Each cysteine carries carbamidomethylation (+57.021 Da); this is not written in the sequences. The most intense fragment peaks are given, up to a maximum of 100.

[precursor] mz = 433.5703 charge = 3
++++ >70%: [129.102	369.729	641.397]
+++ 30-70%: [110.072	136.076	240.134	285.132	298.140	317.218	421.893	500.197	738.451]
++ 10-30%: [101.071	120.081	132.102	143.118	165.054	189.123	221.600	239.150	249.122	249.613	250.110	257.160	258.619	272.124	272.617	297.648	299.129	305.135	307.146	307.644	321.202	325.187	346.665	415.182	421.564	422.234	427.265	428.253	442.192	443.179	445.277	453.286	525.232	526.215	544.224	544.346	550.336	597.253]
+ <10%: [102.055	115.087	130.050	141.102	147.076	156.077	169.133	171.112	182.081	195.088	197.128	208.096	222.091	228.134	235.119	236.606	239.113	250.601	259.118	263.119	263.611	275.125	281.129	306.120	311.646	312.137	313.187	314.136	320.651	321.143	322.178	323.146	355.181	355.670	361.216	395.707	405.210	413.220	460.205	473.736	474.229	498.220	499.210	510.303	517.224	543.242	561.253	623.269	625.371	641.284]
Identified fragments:
132.102: y1
189.123: y2
317.218: y3
445.277: y4
544.346: y5
641.397: y6
321.202: y6^2
738.451: y7
369.729: y7^2
323.146: b3
460.205: b4
561.253: b5
281.129: b5^2
171.112: y2-18
427.265: y4-18
428.253: y4-17
361.216: y7-17^2
305.135: b3-18
306.120: b3-17
442.192: b4-18
443.179: b4-17
221.600: b4-18^2
222.091: b4-17^2
543.242: b5-18
544.224: b5-17
272.124: b5-18^2
272.617: b5-17^2
641.284: b6-17
320.651: b6-18^2
321.143: b6-17^2
101.071: a1
325.187: internal PVQ
510.303: internal PVQKG
550.336: internal PPVQK
110.072: imm H
First choice: QGHHTPPVQKGL
Chance of being right: 0.99
Theoretical neutral mass: 1297.6891 Da; Precursor mass error: -0.0 ppm; Bonds covered: 9 of 11; Protein match: Cytochrome c oxidase subunit 3 (MT-CO3, P00414); Taxon: Homo sapiens; Order not fixed by the main ion series: Q1-H3

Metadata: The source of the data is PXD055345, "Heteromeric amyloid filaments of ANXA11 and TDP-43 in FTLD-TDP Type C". The material is from Homo sapiens. The sample: material: prefrontal cortex, sarkosyl-insoluble filament extract; clinical group: FTLD-TDP type C; extract: sarkosyl-insoluble, chymotrypsin digest; fraction: 4. Protease: chymotrypsin. Spectra were acquired by HCD fragmentation; the instrument was Q Exactive Plus.